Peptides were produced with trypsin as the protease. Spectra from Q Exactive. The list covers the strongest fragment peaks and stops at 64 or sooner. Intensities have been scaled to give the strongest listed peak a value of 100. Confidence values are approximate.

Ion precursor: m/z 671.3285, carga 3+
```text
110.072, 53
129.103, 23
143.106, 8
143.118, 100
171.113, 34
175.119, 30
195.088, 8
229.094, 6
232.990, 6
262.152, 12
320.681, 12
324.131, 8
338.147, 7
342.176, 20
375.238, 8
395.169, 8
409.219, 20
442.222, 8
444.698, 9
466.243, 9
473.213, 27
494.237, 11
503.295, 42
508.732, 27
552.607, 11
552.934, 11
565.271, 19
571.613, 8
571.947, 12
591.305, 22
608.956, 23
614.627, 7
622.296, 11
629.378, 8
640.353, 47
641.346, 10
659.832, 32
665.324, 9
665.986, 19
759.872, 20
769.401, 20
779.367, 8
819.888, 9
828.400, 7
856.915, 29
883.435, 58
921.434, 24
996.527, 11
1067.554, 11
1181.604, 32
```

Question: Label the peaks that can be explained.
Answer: [(175.119, "y1"), (262.152, "y2"), (375.238, "y3"), (503.295, "y4"), (640.353, "y5"), (320.681, "y5 2+"), (769.401, "y6"), (883.435, "y7"), (442.222, "y7 2+"), (996.527, "y8"), (1067.554, "y9"), (1181.604, "y11"), (591.305, "y11 2+"), (659.832, "y12 2+"), (759.872, "y14 2+"), (828.400, "y15 2+"), (856.915, "y16 2+"), (571.613, "y16 3+"), (921.434, "y17 2+"), (614.627, "y17 3+"), (171.113, "b2"), (494.237, "b5"), (565.271, "b6"), (444.698, "b9 2+"), (473.213, "b10 2+"), (508.732, "b11 2+"), (622.296, "b13 2+"), (819.888, "y15-NH3 2+"), (143.118, "a2"), (466.243, "a5"), (665.324, "parent-H2O 3+"), (195.088, "int GH"), (324.131, "int EGH"), (338.147, "int HAE"), (395.169, "int EHQ"), (110.072, "imm. H"), (571.947, "y16 3+ 13C")]

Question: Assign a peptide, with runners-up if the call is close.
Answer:
- GIEGHAEHGGALNEHQLSR (0.99)